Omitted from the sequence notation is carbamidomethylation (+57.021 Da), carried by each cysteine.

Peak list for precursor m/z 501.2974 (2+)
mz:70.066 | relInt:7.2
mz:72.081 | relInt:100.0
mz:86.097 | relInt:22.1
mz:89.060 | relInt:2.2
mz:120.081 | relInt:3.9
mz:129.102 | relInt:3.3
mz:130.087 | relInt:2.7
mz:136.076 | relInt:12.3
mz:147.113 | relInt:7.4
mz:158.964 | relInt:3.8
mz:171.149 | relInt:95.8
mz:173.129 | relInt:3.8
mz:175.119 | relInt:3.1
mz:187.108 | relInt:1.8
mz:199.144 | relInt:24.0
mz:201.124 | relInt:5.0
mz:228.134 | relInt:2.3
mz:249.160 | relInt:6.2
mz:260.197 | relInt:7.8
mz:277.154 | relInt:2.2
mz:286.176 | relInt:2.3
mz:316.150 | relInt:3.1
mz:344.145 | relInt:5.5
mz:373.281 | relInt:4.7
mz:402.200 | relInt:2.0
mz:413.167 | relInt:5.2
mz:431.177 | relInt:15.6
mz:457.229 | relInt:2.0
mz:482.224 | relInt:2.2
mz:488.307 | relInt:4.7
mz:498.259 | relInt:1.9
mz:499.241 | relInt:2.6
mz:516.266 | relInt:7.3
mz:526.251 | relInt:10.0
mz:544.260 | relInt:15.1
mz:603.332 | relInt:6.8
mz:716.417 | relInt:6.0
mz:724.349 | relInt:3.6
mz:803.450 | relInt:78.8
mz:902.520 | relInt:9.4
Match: VVSLDDLIK (prob. 0.99)
Elemental formula: C45H80N10O15
Mass error: -0.2 ppm
Share of listed intensity explained: 82%
Backbone bonds with an ion: 8 of 8
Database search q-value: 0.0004
Protein: 50S ribosomal protein L18e (rpl18e, A0A060HBP6)
Location: 96-104
Neutral mass: 1000.580 Da
Residues the ladder does not order: none
Ions assigned:
147.113 → y1
260.197 → y2
373.281 → y3
488.307 → y4
603.332 → y5
716.417 → y6
803.450 → y7
902.520 → y8
199.144 → b2
286.176 → b3
129.102 → y1-H2O
130.087 → y1-NH3
171.149 → a2
173.129 → int. SL-CO
187.108 → int. VS
201.124 → int. SL
316.150 → int. SLD
344.145 → int. LDD
431.177 → int. SLDD
457.229 → int. LDDL
72.081 → V immonium
86.097 → L/I immonium

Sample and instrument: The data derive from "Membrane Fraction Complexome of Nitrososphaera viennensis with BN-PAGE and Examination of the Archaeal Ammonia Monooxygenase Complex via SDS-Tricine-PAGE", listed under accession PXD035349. Sample: Nitrososphaera viennensis EN76. The sample: strain: EN76; material: membrane fraction; medium: freshwater medium with ammonium chloride and pyruvate; setting: continuous bioreactor culture; extract: n-dodecyl-beta-D-maltoside solubilised membrane proteins, gel bands. Protease for the digest: trypsin. The instrument in this experiment was Q Exactive HF. Fragment peaks have been charge-reduced to 1+ wherever their charge could be determined.